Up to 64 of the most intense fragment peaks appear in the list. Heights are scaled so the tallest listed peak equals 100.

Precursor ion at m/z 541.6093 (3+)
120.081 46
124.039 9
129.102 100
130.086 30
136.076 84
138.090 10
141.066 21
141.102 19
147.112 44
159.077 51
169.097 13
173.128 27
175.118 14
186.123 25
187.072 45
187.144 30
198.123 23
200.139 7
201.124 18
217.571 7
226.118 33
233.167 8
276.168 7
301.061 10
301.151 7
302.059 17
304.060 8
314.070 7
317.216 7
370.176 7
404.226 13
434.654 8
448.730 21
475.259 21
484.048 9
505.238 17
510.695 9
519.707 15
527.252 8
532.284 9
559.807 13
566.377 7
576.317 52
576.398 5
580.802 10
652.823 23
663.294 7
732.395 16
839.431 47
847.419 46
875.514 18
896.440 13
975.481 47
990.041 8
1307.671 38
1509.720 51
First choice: ISDFK(+57.02)QDGVTAQTR (0.70) / ISD(+57.02)FKQDGVTAQTR (0.15)
From protein: Peptidase family M1 (SAMN05444388_101750, A0A1M5H924)
Taxon: Flavobacterium johnsoniae
Measured neutral mass: 1621.806 Da
Peak annotations, taking the likeliest candidate:
- 120.081: imm. F
- 173.128: a2
- 175.118: y1
- 201.124: b2
- 276.168: y2
- 301.151: int(TAQ)
- 404.226: y3
- 475.259: y4
- 576.317: y5
- 580.802: y10²⁺
- 732.395: y7
- 847.419: y8
- 975.481: y9
- 1307.671: y11
- 1509.720: y13

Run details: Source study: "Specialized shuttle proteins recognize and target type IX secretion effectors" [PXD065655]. Biological source: Flavobacterium johnsoniae. Experimental condition: strain: CJ1827 (streptomycin-resistant derivative of ATCC 17061); material: cell lysate; medium: Casitone Yeast Extract (CYE); extract: anti-GFP co-immunoprecipitation after DSSO cross-linking. Digested with trypsin. Acquisition instrument: Q Exactive Plus. Fragments with a clear isotope pattern were recalculated as singly charged ions.